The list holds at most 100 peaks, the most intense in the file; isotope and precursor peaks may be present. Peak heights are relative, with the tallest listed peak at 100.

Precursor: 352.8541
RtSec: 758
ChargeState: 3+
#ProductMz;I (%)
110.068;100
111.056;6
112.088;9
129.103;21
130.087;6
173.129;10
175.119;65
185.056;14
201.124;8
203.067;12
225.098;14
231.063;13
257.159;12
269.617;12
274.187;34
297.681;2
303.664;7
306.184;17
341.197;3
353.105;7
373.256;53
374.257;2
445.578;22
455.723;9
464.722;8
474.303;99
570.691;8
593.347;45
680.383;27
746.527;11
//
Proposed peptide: KDDSHTVVR, probability 99%
PTMs: none; Formula: C43H73N15O16; Calculated monoisotopic mass: 1055.5360 Da; Share of listed intensity explained: 67%; Bond coverage: 5 of 8; From protein: Aromatic amino acid beta-eliminating lyase/threonine aldolase domain-containing protein (HMPREF9195_01468, A0AA87NLP8); Location: 319-327
Fragment assignments:
immonium R-17	112.088
TV-28 internal	173.129
y1	175.119
DS-18 internal	185.056
TV internal	201.124
DS internal	203.067
SH internal	225.098
DD internal	231.063
y2-17	257.159
y2	274.187
y5^2	306.184
y3	373.256
y3 iso1	374.257
y8-18^2	455.723
y4	474.303
y5-18	593.347
y6-18	680.383

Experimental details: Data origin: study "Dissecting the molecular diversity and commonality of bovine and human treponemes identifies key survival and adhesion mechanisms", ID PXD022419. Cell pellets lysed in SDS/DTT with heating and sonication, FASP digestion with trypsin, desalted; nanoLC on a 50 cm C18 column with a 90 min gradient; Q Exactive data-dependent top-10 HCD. Recorded for this sample: material: cell pellet. The proteins were cleaved with trypsin. These spectra were measured on Q Exactive.